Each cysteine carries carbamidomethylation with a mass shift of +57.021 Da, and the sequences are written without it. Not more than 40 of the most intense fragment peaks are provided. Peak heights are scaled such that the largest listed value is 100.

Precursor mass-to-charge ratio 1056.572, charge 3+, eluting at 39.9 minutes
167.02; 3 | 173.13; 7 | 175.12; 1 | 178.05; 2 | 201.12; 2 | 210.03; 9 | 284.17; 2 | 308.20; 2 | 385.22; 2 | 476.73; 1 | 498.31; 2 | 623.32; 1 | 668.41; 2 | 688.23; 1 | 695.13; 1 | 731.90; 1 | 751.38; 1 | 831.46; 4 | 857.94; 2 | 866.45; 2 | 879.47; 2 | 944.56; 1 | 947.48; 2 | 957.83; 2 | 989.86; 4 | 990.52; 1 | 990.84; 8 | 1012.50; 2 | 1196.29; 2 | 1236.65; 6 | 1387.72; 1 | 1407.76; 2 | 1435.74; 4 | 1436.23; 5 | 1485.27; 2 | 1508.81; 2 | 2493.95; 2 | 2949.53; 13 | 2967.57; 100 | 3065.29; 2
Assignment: SLPPLWEQKPLQNETGLYELYAVLTHK
ID confidence: probable, 90%
PTMs: none
Molecular formula: C148H227N35O42
Calculated monoisotopic mass: 3166.6703 Da
Explained intensity: 72%
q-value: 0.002
From protein: Ubiquitin carboxyl-terminal hydrolase (ACA1_296830, L8HLL6)
Protein positions: 401-427
Peaks accounted for: [(173.13, "a2"), (201.12, "b2"), (284.17, "y2"), (308.20, "internal-LPP"), (385.22, "y3"), (498.31, "y4"), (623.32, "internal-PPLWE"), (668.41, "y6"), (751.38, "internal-PPLWEQ"), (831.46, "y7"), (944.56, "y8"), (989.86, "y25+++"), (1236.65, "y10"), (1435.74, "y24++"), (2949.53, "y25-H2O"), (2967.57, "y25")]

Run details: This sample is of Acanthamoeba castellanii str. Neff origin. Sample details: strain: Neff; material: purified mature cyst walls. The protein sample was treated with trypsin for digestion.